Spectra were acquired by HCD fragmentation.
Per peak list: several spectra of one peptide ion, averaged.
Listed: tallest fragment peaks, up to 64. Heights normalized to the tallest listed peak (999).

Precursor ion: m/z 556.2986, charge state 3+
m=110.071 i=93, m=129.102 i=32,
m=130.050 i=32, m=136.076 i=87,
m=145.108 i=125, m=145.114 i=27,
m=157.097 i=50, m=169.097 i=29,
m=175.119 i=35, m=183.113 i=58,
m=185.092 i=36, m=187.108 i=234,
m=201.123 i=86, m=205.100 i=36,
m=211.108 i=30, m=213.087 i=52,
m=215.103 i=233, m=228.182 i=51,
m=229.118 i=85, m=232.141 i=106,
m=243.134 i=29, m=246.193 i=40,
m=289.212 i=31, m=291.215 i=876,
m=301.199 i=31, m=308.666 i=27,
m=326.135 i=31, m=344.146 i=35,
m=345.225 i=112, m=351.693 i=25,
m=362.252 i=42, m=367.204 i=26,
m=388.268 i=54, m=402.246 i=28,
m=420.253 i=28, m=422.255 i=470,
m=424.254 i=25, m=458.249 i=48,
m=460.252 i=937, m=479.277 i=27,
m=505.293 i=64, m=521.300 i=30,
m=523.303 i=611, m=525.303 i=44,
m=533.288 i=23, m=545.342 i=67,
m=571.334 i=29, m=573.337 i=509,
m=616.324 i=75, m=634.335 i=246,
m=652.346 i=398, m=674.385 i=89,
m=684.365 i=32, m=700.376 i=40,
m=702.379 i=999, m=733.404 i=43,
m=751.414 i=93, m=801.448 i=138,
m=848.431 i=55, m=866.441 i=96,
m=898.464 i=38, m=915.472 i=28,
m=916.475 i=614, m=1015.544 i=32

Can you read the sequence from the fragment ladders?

The precursor at m/z 556.2986 with charge 3+ has a neutral mass of 1665.874 Da.

Here is the y series, read from the C-terminus and starting from water plus a proton (19.018):
y1 291.215: +272.197 = K(+144.10)
y2 422.255: +131.040 = M
y3 523.303: +101.048 = T
y4 652.346: +129.043 = E
y5 751.414: +99.068 = V
y6 866.441: +115.027 = D
Between the last y ion and the whole peptide (MH+): 800.44 = a gap of unknown composition

The b-ion series, read from the N-terminus, with a start of 1.007 (one proton):
b1 232.141: +231.134 = S with the terminal +144.10
b2 345.225: +113.084 = L/I
b3 460.252: +115.027 = D
b4 573.337: +113.085 = L/I
b5 702.379: +129.042 = E
b6 801.448: +99.069 = V
b7 916.475: +115.027 = D
b8 1015.544: +99.069 = V

This spectrum was matched to (+144.10)-SLDLEVDVETMK(+144.10), which has a computed mass of 1665.874 Da. Caveat: nothing in these steps tells L from I.

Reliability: confident, 99%
What each peak is: y1 = 291.22 | y2 = 422.26 | y3 = 523.30 | y4 = 652.35 | y5 = 751.41 | y6 = 866.44 | b1 = 232.14 | b2 = 345.23 | b3 = 460.25 | b4 = 573.34 | b5 = 702.38 | b6 = 801.45 | b7 = 916.48 | b8 = 1015.54 | y3-H2O = 505.29 | y4-H2O = 634.34 | y5-H2O = 733.40 | y5-H2O++ = 367.20 | y6-H2O = 848.43 | b5-H2O = 684.37 | b7-H2O = 898.46 | a4 = 545.34 | a5 = 674.39 | internal-VD-CO = 187.11 | internal-LD-CO = 201.12 | internal-VD = 215.10 | internal-LD = 229.12 | internal-LE = 243.13 | internal-EVD-H2O = 326.14 | internal-EVD = 344.15 | tag ion = 145.11